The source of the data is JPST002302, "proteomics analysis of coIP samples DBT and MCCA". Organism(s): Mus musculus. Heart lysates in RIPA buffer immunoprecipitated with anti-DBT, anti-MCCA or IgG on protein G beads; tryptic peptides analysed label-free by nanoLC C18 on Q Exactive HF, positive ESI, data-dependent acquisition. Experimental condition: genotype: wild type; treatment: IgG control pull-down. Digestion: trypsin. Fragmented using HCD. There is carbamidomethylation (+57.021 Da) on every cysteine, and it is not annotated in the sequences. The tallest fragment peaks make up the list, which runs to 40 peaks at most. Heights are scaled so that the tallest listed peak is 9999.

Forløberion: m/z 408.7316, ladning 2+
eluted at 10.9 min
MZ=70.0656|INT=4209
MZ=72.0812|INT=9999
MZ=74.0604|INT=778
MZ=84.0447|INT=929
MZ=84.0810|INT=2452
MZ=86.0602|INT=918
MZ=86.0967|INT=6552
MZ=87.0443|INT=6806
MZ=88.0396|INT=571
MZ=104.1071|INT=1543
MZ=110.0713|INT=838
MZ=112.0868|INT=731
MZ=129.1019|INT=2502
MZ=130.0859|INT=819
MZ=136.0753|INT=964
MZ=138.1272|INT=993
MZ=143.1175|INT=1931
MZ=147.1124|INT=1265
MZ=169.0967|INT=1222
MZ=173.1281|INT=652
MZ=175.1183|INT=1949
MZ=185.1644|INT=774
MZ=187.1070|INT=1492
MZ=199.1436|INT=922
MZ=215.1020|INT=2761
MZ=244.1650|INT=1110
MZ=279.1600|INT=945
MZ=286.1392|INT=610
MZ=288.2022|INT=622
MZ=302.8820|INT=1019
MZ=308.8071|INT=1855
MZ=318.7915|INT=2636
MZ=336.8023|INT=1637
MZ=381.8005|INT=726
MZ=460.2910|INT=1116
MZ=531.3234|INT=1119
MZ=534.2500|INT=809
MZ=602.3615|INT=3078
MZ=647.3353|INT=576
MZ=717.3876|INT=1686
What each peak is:
72.0812	Imm-V
74.0604	Imm-T
86.0967	Imm-L/I
88.0396	Imm-D
112.0868	Imm-R-NH3
175.1183	y1
187.1070	a2
215.1020	b2
286.1392	b3
460.2910	y4
531.3234	y5
602.3615	y6
717.3876	y7
Rank 1: VDAATLAR
Probability: 0.99
Modified residues: none
Molecular formula: C34H61N11O12
Calculated mass: 815.4501 Da
Precursor mass error: -1.8 ppm
Intensity explained: 44%
Bond coverage: 5 of 7
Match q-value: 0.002
Species: Mus musculus
Neutral mass: 815.449 Da
Peptide ends: one end was not made by the enzyme